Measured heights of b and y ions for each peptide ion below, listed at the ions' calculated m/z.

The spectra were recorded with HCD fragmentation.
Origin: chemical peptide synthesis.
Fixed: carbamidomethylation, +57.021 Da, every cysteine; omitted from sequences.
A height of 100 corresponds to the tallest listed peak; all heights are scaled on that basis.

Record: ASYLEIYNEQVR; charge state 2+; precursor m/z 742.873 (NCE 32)
159.0764	4	b2
175.1190	17	y1
274.1874	3	y2
322.1397	21	b3
402.2459	9	y3
435.2238	8	b4
531.2885	8	y4
564.2664	10	b5
645.3315	29	y5
677.3505	2	b6
808.3948	100	y6
921.4789	80	y7
1050.5215	99	y8
1163.6055	35	y9
1326.6688	4	y10

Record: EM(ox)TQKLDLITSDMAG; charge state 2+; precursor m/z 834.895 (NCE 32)
147.0764	20	y2
277.0853	27	b2
278.1169	25	y3
378.1329	8	b3
431.7024	7	b7^2+
488.2444	41	b8^2+
506.1915	36	b4
544.7864	18	b9^2+
581.2236	7	y6
595.3103	35	b10^2+
696.3398	19	b12^2+
696.8556	6	y13^2+
747.3705	22	b6
862.3975	34	b7
975.4816	100	b8
1088.5657	68	b9
1391.6722	27	b12
1392.7039	18	y13

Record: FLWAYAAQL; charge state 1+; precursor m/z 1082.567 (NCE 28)
260.1605	18	y2
261.1598	16	b2
331.1976	14	y3
447.2391	59	b3
518.2762	100	b4
565.2980	24	y5
681.3395	52	b5
752.3766	83	b6
822.4145	8	y7
823.4138	54	b7
951.4723	19	b8